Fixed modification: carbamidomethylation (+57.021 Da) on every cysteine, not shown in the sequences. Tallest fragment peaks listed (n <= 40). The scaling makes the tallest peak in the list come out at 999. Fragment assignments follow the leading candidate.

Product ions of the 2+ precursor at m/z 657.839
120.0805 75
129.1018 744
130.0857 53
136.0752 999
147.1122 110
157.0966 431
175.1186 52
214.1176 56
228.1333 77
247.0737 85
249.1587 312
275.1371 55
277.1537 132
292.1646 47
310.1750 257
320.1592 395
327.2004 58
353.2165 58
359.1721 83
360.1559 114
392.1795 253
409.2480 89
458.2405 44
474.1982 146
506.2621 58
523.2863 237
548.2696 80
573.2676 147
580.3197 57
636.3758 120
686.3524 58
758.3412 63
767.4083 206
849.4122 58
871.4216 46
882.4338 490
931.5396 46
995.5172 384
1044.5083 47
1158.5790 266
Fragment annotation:
y1 +K: 147.1122
y2 +Y: 310.1750
y4 +NV: 523.2863
y6 +ML: 767.4083
y7 +D: 882.4338
y8 +L: 995.5172
y9 +Y: 1158.5790
b1 +[+43.0058]-I: 157.0966
b2 +Y: 320.1592
b4 +LD: 548.2696
y1-NH3: 130.0857
y4-NH3: 506.2621
a1: 129.1018
a2: 292.1646
int(NV): 214.1176
int(LN): 228.1333
int(DM): 247.0737
int(YL-CO): 249.1587
int(YL): 277.1537
int(LNV): 327.2004
int(MLN): 359.1721
int(LDM): 360.1559
int(YLD): 392.1795
int(MLNV): 458.2405
int(DMLN): 474.1982
immonium Y: 136.0752
Proposed sequence: [+43.0058]-IYLDMLNVYK
ID confidence: 99%
Other candidates: none close
Chemical formula: C61H95N13O17S
Monoisotopic mass: 1313.6690 Da
Bond coverage: 7 of 9
Species: Homo sapiens
Neutral mass: 1313.663 Da

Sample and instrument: Source species: Homo sapiens. Conditions of this sample: run type: fraction series; strain: HEK293; material: cells; dose: 1 mg peptide; fraction: 01. Digestion protease: trypsin. Fragmentation was done with HCD.